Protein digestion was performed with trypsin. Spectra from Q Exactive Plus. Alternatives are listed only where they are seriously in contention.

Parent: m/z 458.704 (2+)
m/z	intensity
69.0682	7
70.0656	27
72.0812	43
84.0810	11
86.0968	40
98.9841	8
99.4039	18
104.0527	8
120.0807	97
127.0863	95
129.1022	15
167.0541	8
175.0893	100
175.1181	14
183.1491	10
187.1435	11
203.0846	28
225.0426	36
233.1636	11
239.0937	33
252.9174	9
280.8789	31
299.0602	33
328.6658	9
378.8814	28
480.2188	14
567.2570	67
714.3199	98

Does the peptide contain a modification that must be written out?
No.

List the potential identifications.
{"AMFSSSMR": "99%"}

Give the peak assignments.
104.0527 -> immonium M, 120.0807 -> immonium F, 175.0893 -> a2, 175.1181 -> y1, 203.0846 -> b2, 480.2188 -> y4, 567.2570 -> y5, 714.3199 -> y6

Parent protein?
Actin-binding protein IPP isoform X1 (LOC108711687, A0A8J0US88), residues 87 to 94; it is shared, with other genes numbering 1.

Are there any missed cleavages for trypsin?
Missed sites: 0.